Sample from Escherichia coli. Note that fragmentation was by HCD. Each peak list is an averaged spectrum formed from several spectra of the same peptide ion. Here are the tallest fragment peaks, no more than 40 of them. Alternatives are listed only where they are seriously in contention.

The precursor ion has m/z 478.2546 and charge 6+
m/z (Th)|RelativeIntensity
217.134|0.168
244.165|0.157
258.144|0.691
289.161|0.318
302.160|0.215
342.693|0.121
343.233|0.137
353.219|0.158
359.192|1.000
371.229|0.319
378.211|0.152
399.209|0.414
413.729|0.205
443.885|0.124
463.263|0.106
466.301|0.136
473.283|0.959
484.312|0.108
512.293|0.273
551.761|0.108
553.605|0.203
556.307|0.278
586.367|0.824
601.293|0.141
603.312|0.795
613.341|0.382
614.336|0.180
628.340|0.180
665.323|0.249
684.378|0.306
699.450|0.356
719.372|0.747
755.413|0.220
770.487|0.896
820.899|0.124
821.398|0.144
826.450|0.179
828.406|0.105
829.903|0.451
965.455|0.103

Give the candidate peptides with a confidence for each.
{"ERYELHHHVQITDPAIVAAATLSHR": "99%"}

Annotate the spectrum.
399.209 -> y(3), 512.293 -> y(4), 613.341 -> y(5), 684.378 -> y(6), 342.693 -> y(6)^2+, 755.413 -> y(7), 378.211 -> y(7)^2+, 826.450 -> y(8), 413.729 -> y(8)^2+, 463.263 -> y(9)^2+, 828.406 -> b(6), 965.455 -> b(7), 551.761 -> b(8)^2+, 601.293 -> b(9)^2+, 665.323 -> b(10)^2+, 443.885 -> b(10)^3+, 829.903 -> b(13)^2+, 553.605 -> b(13)^3+, 820.899 -> b(13)-H2O^2+, 821.398 -> b(13)-NH3^2+, 614.336 -> y(5) M+1

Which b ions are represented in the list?
b6, b7, b8, b9, b10 and b13.

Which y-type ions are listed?
y3, y4, y5, y6, y7, y8 and y9.

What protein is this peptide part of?
Chaperone protein ClpB (clpB, P63284), residues 355 to 379.

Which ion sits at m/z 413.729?
You are looking at y(8)^2+ at m/z 413.729, which corresponds to the last 8 residues (AAATLSHR), charge 2+.